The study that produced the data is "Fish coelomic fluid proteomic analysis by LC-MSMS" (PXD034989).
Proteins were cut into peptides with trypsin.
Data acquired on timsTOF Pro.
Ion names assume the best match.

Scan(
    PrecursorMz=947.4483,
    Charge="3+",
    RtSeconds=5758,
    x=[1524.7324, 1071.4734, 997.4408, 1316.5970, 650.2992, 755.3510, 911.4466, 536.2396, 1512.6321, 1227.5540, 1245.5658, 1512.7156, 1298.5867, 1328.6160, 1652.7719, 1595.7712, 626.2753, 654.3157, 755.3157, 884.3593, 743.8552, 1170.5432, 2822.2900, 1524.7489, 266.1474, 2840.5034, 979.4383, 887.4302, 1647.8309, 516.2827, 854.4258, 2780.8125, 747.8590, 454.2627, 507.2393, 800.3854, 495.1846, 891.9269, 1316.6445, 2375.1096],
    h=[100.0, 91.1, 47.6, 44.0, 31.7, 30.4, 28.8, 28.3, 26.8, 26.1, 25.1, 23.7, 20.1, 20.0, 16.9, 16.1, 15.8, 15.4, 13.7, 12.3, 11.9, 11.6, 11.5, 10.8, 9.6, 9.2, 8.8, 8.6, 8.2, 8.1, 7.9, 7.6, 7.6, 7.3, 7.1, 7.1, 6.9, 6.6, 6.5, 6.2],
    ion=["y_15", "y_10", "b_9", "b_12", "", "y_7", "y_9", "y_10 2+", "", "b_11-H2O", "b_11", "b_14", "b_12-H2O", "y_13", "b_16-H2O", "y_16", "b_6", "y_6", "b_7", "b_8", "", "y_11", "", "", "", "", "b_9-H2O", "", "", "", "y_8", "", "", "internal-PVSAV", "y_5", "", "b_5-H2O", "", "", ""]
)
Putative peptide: GPDQDIEEIFTAPVSAVC[Carbamidomethyl]GVTFDTSGK (prob. 99%)
Calculated monoisotopic mass: 2839.3222 Da
Mass error: +0.3 ppm
Explained intensity: 78%
Bond coverage: 14 of 26
Observed mass: 2839.323 Da
Stretches of unproven order: G1-I6, F10-T11, P13-V14, S15-A16, D23-K27